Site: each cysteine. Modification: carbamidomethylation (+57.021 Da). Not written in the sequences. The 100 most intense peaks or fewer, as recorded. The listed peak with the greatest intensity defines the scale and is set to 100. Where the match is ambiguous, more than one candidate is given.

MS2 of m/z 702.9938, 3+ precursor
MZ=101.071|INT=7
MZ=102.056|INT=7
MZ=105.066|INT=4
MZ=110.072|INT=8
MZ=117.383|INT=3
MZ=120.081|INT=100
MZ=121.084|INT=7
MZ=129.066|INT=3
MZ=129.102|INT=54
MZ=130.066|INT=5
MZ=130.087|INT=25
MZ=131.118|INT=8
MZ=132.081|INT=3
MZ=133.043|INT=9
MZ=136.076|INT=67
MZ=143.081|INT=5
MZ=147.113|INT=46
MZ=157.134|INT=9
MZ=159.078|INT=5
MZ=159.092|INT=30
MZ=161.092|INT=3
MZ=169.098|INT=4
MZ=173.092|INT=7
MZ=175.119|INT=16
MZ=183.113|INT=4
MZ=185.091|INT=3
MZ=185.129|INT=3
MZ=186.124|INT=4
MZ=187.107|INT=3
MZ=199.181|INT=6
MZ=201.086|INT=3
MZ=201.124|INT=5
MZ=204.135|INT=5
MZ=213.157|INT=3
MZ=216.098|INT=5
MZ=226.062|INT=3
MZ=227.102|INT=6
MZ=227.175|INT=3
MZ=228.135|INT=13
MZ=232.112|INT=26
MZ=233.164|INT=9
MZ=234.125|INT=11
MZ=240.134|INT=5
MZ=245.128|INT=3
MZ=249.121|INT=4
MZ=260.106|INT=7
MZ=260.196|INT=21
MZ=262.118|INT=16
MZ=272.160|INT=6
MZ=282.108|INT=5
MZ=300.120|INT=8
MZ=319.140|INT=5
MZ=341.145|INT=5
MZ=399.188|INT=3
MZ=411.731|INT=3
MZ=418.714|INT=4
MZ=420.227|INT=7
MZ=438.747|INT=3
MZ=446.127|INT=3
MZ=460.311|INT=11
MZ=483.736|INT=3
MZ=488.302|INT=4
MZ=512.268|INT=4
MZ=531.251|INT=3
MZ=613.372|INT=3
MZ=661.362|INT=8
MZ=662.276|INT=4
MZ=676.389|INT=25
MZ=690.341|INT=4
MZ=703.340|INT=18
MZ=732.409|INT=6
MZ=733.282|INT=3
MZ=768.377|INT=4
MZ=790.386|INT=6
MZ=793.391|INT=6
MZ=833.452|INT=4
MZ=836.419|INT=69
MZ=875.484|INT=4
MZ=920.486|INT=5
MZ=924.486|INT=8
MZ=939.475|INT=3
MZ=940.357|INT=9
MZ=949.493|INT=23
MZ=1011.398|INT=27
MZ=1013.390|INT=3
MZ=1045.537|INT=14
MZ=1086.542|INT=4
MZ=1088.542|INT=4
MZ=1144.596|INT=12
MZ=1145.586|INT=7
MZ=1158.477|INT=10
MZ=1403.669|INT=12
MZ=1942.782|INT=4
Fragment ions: y_1+ +K at 147.113, y_2+ +I at 260.196, y_4+ +SI at 460.311, y_6+ +SE at 676.389, y_7+ +C at 836.419, y_7++ at 418.714, y_8+ +L at 949.493, b_5+ at 662.276, b_7+ +YD at 940.357, b_8+ +A at 1011.398, b_9+ +F at 1158.477, y_1-H2O+ at 129.102, y_1-NH3+ at 130.087, int(SI-H2O) at 183.113, int(II-CO) at 199.181, int(SI) at 201.124, int(II) at 227.175, imm. Q at 101.071, imm. E at 102.056, imm. F at 120.081, imm. C(cam) at 133.043, imm. Y at 136.076, imm. F isotope at 121.084
Candidate: KMCNQYDAFLCSESIIK
Estimated confidence: 99%
Could also be: nothing close
Elemental formula: C90H143N23O29S3; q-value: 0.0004; Organism: Trypanosoma brucei; Precursor neutral mass: 2105.960 Da

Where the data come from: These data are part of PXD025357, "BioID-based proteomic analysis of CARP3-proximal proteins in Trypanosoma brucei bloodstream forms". Biological source: Trypanosoma brucei. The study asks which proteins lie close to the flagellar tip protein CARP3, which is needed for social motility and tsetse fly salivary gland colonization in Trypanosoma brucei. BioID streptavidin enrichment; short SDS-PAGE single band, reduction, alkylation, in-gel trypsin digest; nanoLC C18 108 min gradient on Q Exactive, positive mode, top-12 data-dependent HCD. Recorded for this sample: material: cells; time: bloodstream form. Protease for the digest: trypsin. The measurements were made on Q Exactive. Peaks come from MaxQuant's processed lists, in which most multiply charged fragments are given as 1+.